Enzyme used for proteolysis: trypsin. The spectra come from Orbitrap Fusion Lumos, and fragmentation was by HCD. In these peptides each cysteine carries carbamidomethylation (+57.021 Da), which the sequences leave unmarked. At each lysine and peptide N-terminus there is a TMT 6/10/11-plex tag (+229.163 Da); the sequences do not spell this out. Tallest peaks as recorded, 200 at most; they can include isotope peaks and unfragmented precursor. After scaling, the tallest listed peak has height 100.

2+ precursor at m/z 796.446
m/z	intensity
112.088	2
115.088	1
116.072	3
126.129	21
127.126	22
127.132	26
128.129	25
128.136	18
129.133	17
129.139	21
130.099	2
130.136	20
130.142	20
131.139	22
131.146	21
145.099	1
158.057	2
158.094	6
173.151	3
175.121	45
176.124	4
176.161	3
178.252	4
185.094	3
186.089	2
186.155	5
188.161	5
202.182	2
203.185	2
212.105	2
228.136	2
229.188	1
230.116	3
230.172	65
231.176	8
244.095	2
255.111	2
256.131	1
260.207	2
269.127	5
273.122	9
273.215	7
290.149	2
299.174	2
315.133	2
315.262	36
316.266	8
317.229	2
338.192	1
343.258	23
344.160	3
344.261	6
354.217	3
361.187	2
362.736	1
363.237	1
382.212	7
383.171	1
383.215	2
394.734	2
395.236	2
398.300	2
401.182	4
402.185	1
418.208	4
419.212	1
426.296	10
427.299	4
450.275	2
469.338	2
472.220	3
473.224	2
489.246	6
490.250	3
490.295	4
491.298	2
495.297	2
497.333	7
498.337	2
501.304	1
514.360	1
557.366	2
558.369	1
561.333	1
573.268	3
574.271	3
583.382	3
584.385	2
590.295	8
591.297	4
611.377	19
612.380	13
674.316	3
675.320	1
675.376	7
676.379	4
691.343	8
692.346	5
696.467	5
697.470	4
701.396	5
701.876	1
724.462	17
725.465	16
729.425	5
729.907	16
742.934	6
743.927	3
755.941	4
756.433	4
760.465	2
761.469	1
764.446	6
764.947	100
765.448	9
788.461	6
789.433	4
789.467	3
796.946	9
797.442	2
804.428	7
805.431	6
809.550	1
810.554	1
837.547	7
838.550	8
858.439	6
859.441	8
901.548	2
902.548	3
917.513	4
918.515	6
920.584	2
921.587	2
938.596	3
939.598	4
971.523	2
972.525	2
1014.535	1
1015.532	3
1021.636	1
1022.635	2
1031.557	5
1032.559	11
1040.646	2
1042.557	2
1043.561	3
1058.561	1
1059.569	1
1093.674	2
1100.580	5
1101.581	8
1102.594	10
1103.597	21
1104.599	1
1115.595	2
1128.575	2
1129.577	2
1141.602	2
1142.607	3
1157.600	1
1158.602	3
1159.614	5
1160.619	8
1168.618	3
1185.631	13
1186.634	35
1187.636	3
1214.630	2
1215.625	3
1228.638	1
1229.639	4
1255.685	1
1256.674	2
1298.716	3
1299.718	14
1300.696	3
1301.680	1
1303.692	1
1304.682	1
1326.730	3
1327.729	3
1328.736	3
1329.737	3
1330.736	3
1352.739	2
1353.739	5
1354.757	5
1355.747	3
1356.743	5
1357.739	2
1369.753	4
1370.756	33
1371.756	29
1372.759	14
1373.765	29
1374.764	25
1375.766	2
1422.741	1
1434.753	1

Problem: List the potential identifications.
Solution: LM(ox)ANLITTAGADR - 99%

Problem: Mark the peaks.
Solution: 112.09: imm(R-NH3), 126.13: tag reporter, 127.13: tag reporter, 127.13: tag reporter, 128.13: tag reporter, 128.14: tag reporter, 129.13: tag reporter, 129.14: tag reporter, 130.14: tag reporter, 130.14: tag reporter, 131.14: tag reporter, 131.15: tag reporter, 158.09: y1-NH3, 175.12: y1, 176.12: y1 13C, 212.11: internal TAG-H2O, 230.12: internal TAG, 230.17: tag ion, 231.18: tag ion 13C, 244.10: internal GAD, 273.12: y2-NH3, 290.15: y2, 299.17: internal ANL, 315.13: internal AGAD, 315.26: a1, 316.27: a1 13C, 343.26: b1, 344.16: y3-NH3, 344.26: b1 13C, 361.19: y3, 401.18: y4-NH3, 402.19: y4-NH3 13C, 418.21: y4, 419.21: y4 13C, 426.30: b2-CH4SO, 427.30: b2-CH4SO 13C, 472.22: y5-NH3, 473.22: y5-NH3 13C, 489.25: y5, 490.25: y5 13C, 490.30: b2, 491.30: b2 13C, 497.33: b3-CH4SO, 498.34: b3-CH4SO 13C, 561.33: b3, 573.27: y6-NH3, 590.30: y6, 591.30: y6 13C, 611.38: b4-CH4SO, 612.38: b4-CH4SO 13C, 674.32: y7-NH3, 675.32: y7-NH3 13C, 675.38: b4, 676.38: b4 13C, 691.34: y7, 692.35: y7 13C, 724.46: b5-CH4SO, 725.47: b5-CH4SO 13C, 760.47: a5, 761.47: a5 13C, 764.45: p-CH4SO²⁺, 788.46: b5, 789.47: b5 13C, 804.43: y8, 805.43: y8 13C, 837.55: b6-CH4SO, 901.55: b6, 917.51: y9, 938.60: b7-CH4SO, 1014.54: y10-NH3, 1031.56: y10, 1102.59: y11, 1185.63: y12-CH4SO